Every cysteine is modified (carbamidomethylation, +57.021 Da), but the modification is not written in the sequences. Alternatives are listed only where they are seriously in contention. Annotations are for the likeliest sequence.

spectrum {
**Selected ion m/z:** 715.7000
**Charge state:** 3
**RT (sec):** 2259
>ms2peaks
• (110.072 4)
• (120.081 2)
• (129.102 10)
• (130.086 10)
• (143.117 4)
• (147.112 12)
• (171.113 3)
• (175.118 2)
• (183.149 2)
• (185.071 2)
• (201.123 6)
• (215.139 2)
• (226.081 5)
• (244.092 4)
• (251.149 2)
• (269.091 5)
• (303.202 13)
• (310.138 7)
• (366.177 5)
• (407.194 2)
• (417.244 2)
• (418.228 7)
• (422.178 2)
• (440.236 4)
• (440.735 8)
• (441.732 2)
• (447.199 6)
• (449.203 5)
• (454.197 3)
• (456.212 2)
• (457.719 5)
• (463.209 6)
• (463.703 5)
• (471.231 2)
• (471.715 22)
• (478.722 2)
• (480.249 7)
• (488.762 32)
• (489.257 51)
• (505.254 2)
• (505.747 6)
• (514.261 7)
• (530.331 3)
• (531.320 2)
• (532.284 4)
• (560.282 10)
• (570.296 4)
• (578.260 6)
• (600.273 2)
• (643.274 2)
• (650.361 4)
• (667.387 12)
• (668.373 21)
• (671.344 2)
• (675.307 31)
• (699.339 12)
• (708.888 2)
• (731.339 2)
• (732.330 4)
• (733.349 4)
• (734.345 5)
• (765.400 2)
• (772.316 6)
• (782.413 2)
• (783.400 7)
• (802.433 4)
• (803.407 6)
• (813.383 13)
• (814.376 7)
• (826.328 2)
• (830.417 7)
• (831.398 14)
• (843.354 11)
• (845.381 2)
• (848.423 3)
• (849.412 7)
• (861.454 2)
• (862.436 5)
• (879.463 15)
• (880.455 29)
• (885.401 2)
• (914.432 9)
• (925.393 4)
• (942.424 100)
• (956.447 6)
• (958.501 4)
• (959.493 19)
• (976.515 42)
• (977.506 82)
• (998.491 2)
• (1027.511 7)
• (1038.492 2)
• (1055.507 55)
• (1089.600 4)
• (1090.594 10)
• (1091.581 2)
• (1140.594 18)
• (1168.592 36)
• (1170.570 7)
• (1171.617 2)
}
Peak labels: 147.11 y1, 303.20 y3, 418.23 y4, 531.32 y5, 668.37 y6, 783.40 y7, 880.46 y8, 440.74 y8²⁺, 977.51 y9, 489.26 y9²⁺, 1090.59 y10, 171.11 b2, 570.30 b5, 699.34 b6, 813.38 b7, 407.19 b7²⁺, 942.42 b8, 471.72 b8²⁺, 1055.51 b9, 1168.59 b10, 129.10 y1-H2O, 130.09 y1-NH3, 765.40 y7-H2O, 862.44 y8-H2O, 959.49 y9-H2O, 480.25 y9-H2O²⁺, 925.39 b8-NH3, 463.21 b8-NH3²⁺, 1038.49 b9-NH3, 143.12 a2, 671.34 a6, 914.43 a8, 1027.51 a9, 1140.59 a10, 226.08 internal-EN-H2O, 244.09 internal-EN, 251.15 internal-HL, 310.14 internal-PPD, 366.18 internal-DHL, 447.20 internal-PPDH, 471.23 internal-ANRE, 560.28 internal-PPDHL, 578.26 internal-PDHLN(deam), 675.31 internal-PPDHLN(deam), 110.07 immonium H
Assignment: VANREENEILPPDHLN(deam)GVK
Match confidence: favoured, 70%
Also possible: VANREENEILPPDHLNGVK as its M+1 isotope (outside chance, 30%)
Measured neutral mass: 2144.078 Da

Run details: The sample analysed here came from Homo sapiens. The peptides come from proteins digested with trypsin. Fragmentation technique: HCD.